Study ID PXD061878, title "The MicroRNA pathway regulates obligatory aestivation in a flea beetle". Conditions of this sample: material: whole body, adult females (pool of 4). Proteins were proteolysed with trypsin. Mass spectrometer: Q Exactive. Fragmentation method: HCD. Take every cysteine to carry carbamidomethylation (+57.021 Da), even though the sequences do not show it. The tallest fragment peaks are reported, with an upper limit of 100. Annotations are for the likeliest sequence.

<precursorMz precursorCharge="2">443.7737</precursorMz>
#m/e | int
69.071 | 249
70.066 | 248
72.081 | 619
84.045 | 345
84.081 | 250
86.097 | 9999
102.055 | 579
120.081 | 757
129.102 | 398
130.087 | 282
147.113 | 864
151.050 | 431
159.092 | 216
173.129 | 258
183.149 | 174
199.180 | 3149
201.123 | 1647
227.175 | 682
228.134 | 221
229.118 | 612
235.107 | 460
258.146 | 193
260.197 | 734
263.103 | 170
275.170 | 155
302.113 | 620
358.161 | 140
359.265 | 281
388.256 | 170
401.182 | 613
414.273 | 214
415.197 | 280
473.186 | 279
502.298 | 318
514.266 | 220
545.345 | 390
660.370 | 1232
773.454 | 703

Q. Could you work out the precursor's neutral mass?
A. The calculation (m/z − 1.00728) × 2 returns 885.533 Da.

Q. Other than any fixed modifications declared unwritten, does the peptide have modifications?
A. No, none.

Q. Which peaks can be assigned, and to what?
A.
m/z 147.113: y1 +K
m/z 260.197: y2 +L
m/z 359.265: y3 +V
m/z 545.345: y4 +W
m/z 660.370: y5 +D
m/z 773.454: y6 +L
m/z 227.175: b2 +IL
m/z 129.102: y1-H2O
m/z 130.087: y1-NH3
m/z 199.180: a2
m/z 302.113: internal DW
m/z 401.182: internal DWV
m/z 415.197: internal LDW
m/z 514.266: internal LDWV
m/z 72.081: imm(V)
m/z 84.081: imm(K-NH3)
m/z 86.097: imm(L/I)
m/z 159.092: imm(W)

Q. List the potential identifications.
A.
- ILDWVLK 99%
Probably mixed in: DIEDLELNLQK (3+), giving b2 229.118, y2 275.170, b3 358.161, y3 388.256, b4 473.186, y4 502.298